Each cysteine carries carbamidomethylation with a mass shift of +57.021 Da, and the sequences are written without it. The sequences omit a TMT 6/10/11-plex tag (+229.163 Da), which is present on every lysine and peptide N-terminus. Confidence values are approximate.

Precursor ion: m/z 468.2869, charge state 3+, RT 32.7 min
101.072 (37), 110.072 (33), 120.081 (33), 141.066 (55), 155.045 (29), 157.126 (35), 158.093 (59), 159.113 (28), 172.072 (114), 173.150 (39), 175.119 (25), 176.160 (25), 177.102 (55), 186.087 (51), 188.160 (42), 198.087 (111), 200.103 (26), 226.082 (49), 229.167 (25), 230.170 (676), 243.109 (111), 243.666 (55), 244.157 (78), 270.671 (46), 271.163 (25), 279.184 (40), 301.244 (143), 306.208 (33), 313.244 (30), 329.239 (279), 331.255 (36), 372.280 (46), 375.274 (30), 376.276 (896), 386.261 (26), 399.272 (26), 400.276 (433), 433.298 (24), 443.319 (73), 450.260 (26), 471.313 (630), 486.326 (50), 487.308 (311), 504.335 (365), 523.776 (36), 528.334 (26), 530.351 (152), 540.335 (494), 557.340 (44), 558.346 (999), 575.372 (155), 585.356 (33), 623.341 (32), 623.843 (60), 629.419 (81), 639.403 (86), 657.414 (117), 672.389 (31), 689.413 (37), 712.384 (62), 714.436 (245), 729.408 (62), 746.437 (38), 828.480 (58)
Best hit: VAASVGNAQK
Match probability: 99%
PTMs: only the fixed ones
Matched intensity: 84%
Cleavages seen: 9 of 9
Source protein: PDZ and LIM domain protein 1 (Pdlim1, O70400)
Organism: Mus musculus
Residues the ladder does not order: none
Fragment ions: y1 at 376.276, y2 at 504.335, y3 at 575.372, y4 at 689.413, y5 at 746.437, b1 at 329.239, b2 at 400.276, b3 at 471.313, b4 at 558.346, b5 at 657.414, b6 at 714.436, b7 at 828.480, y2-H2O at 486.326, y2-NH3 at 487.308, y2-NH3++ at 244.157, y4-NH3 at 672.389, y5-NH3 at 729.408, b4-H2O at 540.335, b5-H2O at 639.403, a1 at 301.244, a2 at 372.280, a3 at 443.319, a4 at 530.351, a5 at 629.419, internal NA-CO at 158.093, internal GN at 172.072, internal NA at 186.087, internal AQ at 200.103, internal GNA at 243.109, Q immonium at 101.072, intact tag at 230.170

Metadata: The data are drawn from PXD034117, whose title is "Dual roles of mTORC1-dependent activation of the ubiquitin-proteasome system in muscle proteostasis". Sample organism: Mus musculus. Proteomics of mouse muscle with chronic mTORC1 stimulation through muscle-specific Tsc1 deletion, with or without PKB/Akt stimulation, compared with controls. The study tests how mTORC1 drives ubiquitin-proteasome system stimulation and muscle atrophy. Sample conditions: material: skeletal muscle. The sample was digested using trypsin. Analysis was carried out on Q Exactive HF.